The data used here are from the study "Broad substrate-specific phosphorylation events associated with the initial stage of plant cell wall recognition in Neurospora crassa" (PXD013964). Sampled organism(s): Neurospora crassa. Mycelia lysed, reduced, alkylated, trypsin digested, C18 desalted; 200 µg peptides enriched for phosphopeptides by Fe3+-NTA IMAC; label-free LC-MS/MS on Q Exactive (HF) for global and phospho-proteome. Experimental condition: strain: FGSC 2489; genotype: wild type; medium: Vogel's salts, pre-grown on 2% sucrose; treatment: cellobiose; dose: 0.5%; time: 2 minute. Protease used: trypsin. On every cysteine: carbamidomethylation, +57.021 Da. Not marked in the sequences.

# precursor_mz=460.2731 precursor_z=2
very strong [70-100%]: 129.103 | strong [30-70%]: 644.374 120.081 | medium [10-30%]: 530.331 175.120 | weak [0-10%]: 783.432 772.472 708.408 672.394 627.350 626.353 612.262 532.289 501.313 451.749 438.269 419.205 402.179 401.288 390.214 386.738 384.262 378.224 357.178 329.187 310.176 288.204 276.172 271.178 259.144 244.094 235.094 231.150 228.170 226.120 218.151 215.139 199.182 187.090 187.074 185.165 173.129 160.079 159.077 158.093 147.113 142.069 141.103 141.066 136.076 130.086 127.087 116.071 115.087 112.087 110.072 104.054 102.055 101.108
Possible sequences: {"FKNELIR": "70%", "FKNEIIR": "30%"}
Leucine and isoleucine cannot be told apart here.
Neutral mass: 918.532 Da
Peak assignments (top candidate): 101.108 imm(K), 102.055 imm(E), 112.087 imm(R-NH3), 120.081 imm(F), 158.093 y1-NH3, 175.120 y1, 244.094 int(NE), 259.144 b2-NH3, 271.178 y2-NH3, 276.172 b2, 288.204 y2, 357.178 int(NEL), 378.224 y6-NH3(2+), 384.262 y3-NH3, 386.738 y6(2+), 390.214 b3, 401.288 y3, 530.331 y4, 627.350 y5-NH3, 644.374 y5, 772.472 y6